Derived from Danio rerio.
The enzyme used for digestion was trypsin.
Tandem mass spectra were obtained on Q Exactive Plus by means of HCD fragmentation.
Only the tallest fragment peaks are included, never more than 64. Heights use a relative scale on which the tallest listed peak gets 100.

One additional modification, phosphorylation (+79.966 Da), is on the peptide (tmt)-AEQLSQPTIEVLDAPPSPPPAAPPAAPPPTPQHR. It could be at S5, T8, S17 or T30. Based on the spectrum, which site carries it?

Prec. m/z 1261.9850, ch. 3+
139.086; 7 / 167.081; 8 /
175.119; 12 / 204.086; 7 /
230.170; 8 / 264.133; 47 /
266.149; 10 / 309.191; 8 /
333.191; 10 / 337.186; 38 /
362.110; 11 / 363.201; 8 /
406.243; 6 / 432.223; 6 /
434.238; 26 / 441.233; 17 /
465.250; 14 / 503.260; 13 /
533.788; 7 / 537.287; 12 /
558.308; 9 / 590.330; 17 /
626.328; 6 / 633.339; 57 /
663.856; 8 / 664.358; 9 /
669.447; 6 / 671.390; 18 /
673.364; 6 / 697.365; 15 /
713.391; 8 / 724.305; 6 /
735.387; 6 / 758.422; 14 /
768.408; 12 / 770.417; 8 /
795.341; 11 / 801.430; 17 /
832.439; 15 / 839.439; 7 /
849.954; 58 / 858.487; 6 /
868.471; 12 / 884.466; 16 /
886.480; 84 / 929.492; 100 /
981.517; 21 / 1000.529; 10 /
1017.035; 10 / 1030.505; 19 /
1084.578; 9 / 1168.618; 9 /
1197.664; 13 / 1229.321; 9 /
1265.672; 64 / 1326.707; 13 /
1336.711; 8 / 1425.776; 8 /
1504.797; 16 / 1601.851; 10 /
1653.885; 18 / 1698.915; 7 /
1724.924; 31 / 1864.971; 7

The assignment to S17 agrees with y20++ at 1030.505, b13 at 1653.885 and b14 at 1724.924, while the assignment to T8 does not. When tested against b6 at 886.480, y20++ at 1030.505 and b14 at 1724.924, the placement at S17 holds and the placement at S5 does not. Judged by y17++ at 849.954, y8 at 929.492 and y12 at 1265.672, the fit is to S17 and not to T30. S17 is the modified position, so the peptide reads (tmt)-AEQLSQPTIEVLDAPPS(ph)PPPAAPPAAPPPTPQHR.

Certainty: 99%
Explained peaks:
ion	m/z
y1	175.119
whole tag	230.170
int APP	266.149
int PPAA	337.186
int PPS(ph)	362.110
int PPPA	363.201
int PPPAA	434.238
int PTIE	441.233
y8++	465.250
y4	537.287
b3	558.308
y12++	633.339
b4	671.390
y6	735.387
b5	758.422
y16++	801.430
y7	832.439
y17++	849.954
a6	858.487
b6-H2O	868.471
y18-H3PO4++	884.466
b6	886.480
y8	929.492
y20-H3PO4++	981.517
y9	1000.529
y21-H3PO4++	1017.035
y20++	1030.505
b8	1084.578
y11	1168.618
b9	1197.664
precursor-H3PO4+++	1229.321
y12	1265.672
b10	1326.707
y13	1336.711
b11	1425.776
y15	1504.797
y16	1601.851
b13	1653.885
y17	1698.915
b14	1724.924
y19-H3PO4	1864.971